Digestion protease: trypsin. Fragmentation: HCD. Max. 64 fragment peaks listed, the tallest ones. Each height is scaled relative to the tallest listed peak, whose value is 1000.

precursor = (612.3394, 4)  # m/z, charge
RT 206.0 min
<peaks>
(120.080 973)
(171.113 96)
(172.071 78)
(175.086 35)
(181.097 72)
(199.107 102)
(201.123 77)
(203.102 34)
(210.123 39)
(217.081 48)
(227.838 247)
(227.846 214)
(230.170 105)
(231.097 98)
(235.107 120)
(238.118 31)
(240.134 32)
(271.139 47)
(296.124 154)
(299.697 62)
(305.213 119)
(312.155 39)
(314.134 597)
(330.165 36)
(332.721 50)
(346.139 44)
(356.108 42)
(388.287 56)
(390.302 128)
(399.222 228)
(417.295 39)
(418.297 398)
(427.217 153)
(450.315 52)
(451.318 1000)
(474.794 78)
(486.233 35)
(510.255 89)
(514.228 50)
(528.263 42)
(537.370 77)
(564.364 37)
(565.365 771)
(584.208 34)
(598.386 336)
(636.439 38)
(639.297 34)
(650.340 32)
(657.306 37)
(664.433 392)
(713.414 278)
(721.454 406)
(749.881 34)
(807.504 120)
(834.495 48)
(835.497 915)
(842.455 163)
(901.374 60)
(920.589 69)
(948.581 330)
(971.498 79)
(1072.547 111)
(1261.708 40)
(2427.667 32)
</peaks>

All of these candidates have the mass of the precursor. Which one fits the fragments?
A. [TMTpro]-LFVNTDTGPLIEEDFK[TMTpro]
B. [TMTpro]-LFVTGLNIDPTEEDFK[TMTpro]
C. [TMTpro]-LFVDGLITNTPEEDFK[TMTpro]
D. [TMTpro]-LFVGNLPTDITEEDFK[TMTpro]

Answer D: [TMTpro]-LFVGNLPTDITEEDFK[TMTpro]. Count of matched b and y ions: 9 for A, 10 for B, 9 for C and 15 for D.

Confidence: 99%
Ion assignments: y1 at 451.318, y2 at 598.386, y2^2 at 299.697, y3 at 713.414, y4 at 842.455, y5 at 971.498, y6 at 1072.547, y10^2 at 749.881, b1 at 418.297, b2 at 565.365, b3 at 664.433, b4 at 721.454, b5 at 835.497, b6 at 948.581, b9 at 1261.708, y6-NH3^2 at 528.263, a1 at 390.302, a2 at 537.370, a3 at 636.439, a5 at 807.504, a6 at 920.589, int PT-CO at 171.113, int GN at 172.071, int PT-H2O at 181.097, int PT at 199.107, int TE-CO at 203.102, int TD at 217.081, int TE at 231.097, int VGN at 271.139, int PTD-H2O at 296.124, int TDI-H2O at 312.155, int PTD at 314.134, int TDI at 330.165, int LPTD at 427.217, int PTDITE at 657.306, F immonium at 120.080, whole tag at 305.213